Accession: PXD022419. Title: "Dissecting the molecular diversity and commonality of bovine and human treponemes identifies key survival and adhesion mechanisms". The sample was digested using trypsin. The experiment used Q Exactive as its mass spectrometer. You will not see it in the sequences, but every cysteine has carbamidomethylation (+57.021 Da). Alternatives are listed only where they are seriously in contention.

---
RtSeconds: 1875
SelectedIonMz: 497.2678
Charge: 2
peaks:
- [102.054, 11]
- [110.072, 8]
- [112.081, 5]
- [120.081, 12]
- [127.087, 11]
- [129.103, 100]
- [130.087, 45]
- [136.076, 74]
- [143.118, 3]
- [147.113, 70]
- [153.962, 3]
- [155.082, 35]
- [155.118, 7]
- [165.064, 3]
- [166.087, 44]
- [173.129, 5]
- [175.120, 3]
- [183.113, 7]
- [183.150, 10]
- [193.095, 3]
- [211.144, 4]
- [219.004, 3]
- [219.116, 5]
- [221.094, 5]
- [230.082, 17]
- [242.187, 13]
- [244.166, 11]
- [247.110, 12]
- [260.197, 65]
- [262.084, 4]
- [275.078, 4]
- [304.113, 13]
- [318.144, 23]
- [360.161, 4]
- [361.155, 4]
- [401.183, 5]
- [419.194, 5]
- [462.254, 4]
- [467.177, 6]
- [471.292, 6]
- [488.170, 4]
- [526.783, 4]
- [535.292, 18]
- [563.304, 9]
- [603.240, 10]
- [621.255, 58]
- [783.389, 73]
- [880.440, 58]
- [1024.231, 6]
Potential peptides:
1. IPGYTSDIK [99%]
Mods: none
Formula: C45H72N10O15
Matched intensity: 75%
Cleavages seen: 6 of 8
Protein: Putative nickel insertion protein (TPE_0826, S5ZL69)
Location: 242-250
Observed mass: 992.521 Da
Order not fixed by the main ion series: G3-Y4, S6-D7
Matched peaks: 147.113 is y1 +K; 260.197 is y2 +I; 462.254 is y4 +SD; 563.304 is y5 +T; 783.389 is y7 +GY; 880.440 is y8 +P; 211.144 is b2 +IP; 129.103 is y1-H2O; 130.087 is y1-NH3; 242.187 is y2-H2O; 183.150 is a2; 127.087 is internal-PG-CO; 155.082 is internal-PG; 193.095 is internal-GY-CO; 221.094 is internal-GY; 304.113 is internal-TSD; 318.144 is internal-PGY; 419.194 is internal-PGYT; 467.177 is internal-YTSD; 621.255 is internal-PGYTSD; 136.076 is immonium Y